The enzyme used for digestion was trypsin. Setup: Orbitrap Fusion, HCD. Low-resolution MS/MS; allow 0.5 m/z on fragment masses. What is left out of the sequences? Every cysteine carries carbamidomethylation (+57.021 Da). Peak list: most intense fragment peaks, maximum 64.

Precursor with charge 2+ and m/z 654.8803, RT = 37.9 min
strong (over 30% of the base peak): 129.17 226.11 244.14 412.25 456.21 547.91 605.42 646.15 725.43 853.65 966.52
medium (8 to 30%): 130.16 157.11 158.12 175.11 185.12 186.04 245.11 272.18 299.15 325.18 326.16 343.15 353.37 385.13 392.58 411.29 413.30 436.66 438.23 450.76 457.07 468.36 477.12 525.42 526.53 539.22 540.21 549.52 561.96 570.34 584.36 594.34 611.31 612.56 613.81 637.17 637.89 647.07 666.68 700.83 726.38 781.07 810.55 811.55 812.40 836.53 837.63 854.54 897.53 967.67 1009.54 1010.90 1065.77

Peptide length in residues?
Residue count: 12.

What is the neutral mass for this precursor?
In daltons, 1307.746, from (m/z − 1.00728) × 2.

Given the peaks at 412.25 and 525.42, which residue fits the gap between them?
The residue matching the gap of 113.17 is leucine or isoleucine (L/I), residue mass 113.08.

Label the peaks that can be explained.
129.17 is y1-18 | 226.11 is y2-18 | 244.14 is y2 | 325.18 is b3-18 | 343.15 is b3 | 412.25 is y4 | 413.30 is y4 M+1 | 438.23 is b4-18 | 456.21 is b4 | 457.07 is b4 M+1 | 525.42 is y5 | 526.53 is y5 M+1 | 547.91 is y10^2 | 584.36 is b5 | 605.42 is y11^2 | 646.15 is prec-18^2 | 725.43 is y7 | 726.38 is y7 M+1 | 853.65 is y8 | 854.54 is y8 M+1 | 897.53 is b8 | 966.52 is y9 | 967.67 is y9 M+1

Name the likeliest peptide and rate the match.
  VDKLQAELPAPK | 99%